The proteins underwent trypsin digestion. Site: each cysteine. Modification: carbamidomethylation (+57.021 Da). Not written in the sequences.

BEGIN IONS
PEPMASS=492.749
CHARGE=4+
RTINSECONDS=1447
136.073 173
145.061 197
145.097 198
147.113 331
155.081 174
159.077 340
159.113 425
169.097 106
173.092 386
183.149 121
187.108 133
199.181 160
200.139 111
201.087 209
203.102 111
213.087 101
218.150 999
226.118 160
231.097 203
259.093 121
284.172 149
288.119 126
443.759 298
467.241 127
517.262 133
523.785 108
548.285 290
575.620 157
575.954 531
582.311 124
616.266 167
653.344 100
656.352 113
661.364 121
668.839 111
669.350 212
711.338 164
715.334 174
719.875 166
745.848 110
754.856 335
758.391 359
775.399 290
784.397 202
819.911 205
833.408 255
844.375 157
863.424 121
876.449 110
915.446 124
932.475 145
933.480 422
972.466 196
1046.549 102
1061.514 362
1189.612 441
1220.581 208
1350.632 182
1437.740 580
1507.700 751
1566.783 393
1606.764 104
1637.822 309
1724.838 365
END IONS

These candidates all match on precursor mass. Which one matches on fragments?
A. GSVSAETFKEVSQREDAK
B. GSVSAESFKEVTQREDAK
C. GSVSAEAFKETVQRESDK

Select A (GSVSAETFKEVSQREDAK).

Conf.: very strong, 99%
Annotated peaks:
147.11  y1
218.15  y2
833.41  y7
932.48  y8
1061.51  y9
1189.61  y10
668.84  y11 2+
1437.74  y12
1566.78  y13
1637.82  y14
1724.84  y15
575.62  y15 3+
145.06  b2
1350.63  b13
200.14  y2-H2O
915.45  y8-NH3
226.12  b3-H2O
288.12  int. SAE